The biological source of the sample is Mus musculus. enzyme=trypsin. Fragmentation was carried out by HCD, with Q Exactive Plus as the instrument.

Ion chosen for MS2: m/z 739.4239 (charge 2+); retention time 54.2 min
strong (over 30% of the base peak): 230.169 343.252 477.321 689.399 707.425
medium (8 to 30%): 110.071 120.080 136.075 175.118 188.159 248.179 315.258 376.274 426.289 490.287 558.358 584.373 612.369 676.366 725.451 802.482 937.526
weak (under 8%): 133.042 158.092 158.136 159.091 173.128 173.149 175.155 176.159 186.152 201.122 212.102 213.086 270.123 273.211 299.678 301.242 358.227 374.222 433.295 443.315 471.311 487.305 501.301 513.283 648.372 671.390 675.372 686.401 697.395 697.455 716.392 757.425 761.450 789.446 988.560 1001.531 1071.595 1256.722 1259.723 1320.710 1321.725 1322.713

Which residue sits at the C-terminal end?
K = lysine.

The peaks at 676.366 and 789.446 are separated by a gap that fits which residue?
Observed difference: 113.080. Matching residue: leucine or isoleucine (L/I). Residue mass: 113.084.

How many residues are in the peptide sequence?
Residue count: 8.

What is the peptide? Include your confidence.
- [+229.1629]-LM[+15.9949]WIPDTK[+229.1629] | 0.99

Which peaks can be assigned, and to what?
159.091 [imm W], 230.169 [cleaved tag], 315.258 [a1], 343.252 [b1], 376.274 [y1], 426.289 [b2-CH4SO], 477.321 [y2], 490.287 [b2], 612.369 [b3-CH4SO], 648.372 [a3], 671.390 [y4-H2O], 676.366 [b3], 689.399 [y4], 707.425 [precursor-CH4SO^2], 725.451 [b4-CH4SO], 761.450 [a4], 789.446 [b4], 802.482 [y5], 937.526 [b6-CH4SO], 988.560 [y6], 1001.531 [b6], 1071.595 [y7-CH4SO]

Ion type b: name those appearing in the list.
b1, b2, b3, b4 and b6.

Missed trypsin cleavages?
Count: 0.

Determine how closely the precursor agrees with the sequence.
Calculated m/z: 739.4281; error: -5.7 ppm.

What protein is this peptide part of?
DDB1- and CUL4-associated factor 7 (Dcaf7, P61963), residues 74 to 81.